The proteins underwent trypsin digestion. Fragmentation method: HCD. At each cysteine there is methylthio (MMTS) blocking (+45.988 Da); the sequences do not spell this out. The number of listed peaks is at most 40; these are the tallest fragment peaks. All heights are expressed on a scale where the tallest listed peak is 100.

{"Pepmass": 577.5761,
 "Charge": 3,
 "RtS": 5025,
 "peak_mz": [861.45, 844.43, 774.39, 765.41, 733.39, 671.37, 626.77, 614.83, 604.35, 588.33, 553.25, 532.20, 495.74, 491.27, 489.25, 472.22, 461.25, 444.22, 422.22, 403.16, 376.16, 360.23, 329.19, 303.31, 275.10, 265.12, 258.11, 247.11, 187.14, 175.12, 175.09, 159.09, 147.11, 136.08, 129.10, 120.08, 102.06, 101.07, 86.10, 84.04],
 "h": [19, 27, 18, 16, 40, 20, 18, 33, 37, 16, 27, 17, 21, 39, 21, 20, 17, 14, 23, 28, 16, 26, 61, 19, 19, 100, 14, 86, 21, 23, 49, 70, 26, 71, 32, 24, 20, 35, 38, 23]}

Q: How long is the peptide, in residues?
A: 14 residues.

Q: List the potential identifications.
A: EYWM(+15.99)DSEGEMKPGR, 99%

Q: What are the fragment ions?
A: 265.12 a2, 136.08 Imm-Y, 159.09 Imm-W, 329.19 y3, 553.25 y10++, 84.04 Imm-E-H2O, 175.12 y1, 495.74 y9++, 102.06 a1, 275.10 b2-H2O, 774.39 y7, 626.77 y11++, 588.33 y5

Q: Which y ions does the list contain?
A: y1, y3, y5, y7, y9, y10 and y11.

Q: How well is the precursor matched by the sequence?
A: A theoretical m/z of 577.5765 puts the error at -0.7 ppm.

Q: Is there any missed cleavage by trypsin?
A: Zero.

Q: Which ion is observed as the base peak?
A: m/z 265.12 is due to a2, that is, the first 2 residues (EY), charge 1+, minus CO.